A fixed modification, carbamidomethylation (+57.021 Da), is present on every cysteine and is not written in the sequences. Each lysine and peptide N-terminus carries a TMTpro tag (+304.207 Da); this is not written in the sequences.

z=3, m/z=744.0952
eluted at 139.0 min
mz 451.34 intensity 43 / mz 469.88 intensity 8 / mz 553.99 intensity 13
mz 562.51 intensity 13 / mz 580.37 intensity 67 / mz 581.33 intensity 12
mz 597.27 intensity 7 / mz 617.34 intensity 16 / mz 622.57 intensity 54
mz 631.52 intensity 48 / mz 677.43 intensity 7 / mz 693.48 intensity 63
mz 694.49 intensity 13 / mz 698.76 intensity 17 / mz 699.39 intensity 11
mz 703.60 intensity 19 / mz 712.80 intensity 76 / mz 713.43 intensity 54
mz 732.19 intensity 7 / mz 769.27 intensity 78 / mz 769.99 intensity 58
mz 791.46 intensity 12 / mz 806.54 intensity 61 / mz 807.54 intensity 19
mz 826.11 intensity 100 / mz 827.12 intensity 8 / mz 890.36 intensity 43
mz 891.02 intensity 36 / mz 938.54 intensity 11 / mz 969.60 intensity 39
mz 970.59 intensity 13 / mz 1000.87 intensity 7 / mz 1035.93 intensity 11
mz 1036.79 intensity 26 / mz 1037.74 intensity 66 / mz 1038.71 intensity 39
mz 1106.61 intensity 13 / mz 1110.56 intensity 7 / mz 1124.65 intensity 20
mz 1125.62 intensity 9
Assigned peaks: b(13)++ 826.11 | b(12)++ 769.27 | b(11)++ 712.80 | y(2)+ 580.37 | b(8)+ 1037.74 | y(3)+ 693.48 | y(4)+ 806.54 | b(10)-H2O++ 622.57 | b(10)++ 631.52 | b(14)++ 890.36 | y(1)+ 451.34 | b(8)+ M+1 1038.71 | y(5)+ 969.60 | b(9)+ 1124.65 | y(4)+ M+1 807.54 | y(6)+ or b(9)-H2O+ 1106.61 | y(3)+ M+1 694.49 | y(6)++ or b(9)-H2O++ 553.99 | y(5)+ M+1 970.59 | b(6)+ 791.46 | y(2)+ M+1 581.33 | b(7)+ 938.54 | b(9)+ M+1 1125.62 | b(7)++ 469.88 | y(7)++ 597.27 | b(4)+ 677.43
Peptide call: SSVVGGFVSHYLLEK (secure, 99%)
Chemical formula: C91[13C]14H166N20[15N]4O28
Theoretical neutral mass: 2229.2654 Da
Mass error: -0.8 ppm
Intensity explained: 76%
From protein: Unconventional myosin-VI (MYO6, Q9UM54)
Location: 218-232
Order not shown by the fragments: S1-V4

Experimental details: Source organism: Homo sapiens. Experimental condition: strain: HEK293A; material: cells; extract: streptavidin pulldown of biotinylated proteins; multiplexed conditions: Galphaq(Q209L)-TurboID, Galphaq(wild type)-TurboID, TurboID-CaaX control. The protein sample was treated with trypsin for digestion. Data were collected with CID fragmentation on Orbitrap Fusion. Fragment masses are of low resolution, good to about 0.5 m/z.